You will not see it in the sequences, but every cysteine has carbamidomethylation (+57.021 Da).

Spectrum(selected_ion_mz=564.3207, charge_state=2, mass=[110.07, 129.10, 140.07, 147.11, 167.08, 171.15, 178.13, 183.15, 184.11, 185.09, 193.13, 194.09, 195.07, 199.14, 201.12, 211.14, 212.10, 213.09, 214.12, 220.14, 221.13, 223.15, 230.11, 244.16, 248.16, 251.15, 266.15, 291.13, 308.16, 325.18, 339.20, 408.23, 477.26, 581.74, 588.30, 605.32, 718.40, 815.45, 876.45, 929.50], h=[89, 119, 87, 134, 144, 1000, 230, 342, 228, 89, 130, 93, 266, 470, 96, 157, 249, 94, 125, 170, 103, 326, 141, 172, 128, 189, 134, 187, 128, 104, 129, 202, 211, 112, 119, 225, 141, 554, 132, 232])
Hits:
1. VVNPLQTQTK (99%)
Chemical formula: C49H86N14O16
Theoretical neutral mass: 1126.6346 Da
Bonds covered: 7 of 9
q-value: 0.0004
Order not fixed by the main ion series: T7-Q8
Interpreted peaks: y1 at 147.11 | y2 at 248.16 | y4 at 477.26 | y5 at 605.32 | y6 at 718.40 | y7 at 815.45 | y7++ at 408.23 | y8 at 929.50 | b2 at 199.14 | y1-H2O at 129.10 | y5-NH3 at 588.30 | a2 at 171.15 | internal PL-CO at 183.15 | internal NP-CO at 184.11 | internal PL at 211.14 | internal NP at 212.10 | internal VN at 214.12 | internal QT at 230.11 | internal NPL at 325.18 | internal PLQ at 339.20

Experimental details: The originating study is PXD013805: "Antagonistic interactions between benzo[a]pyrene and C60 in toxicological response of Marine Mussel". Source species: Mytilus galloprovincialis. Conditions of this sample: material: digestive gland. The digest was prepared with trypsin. Data were collected on LTQ Orbitrap Velos.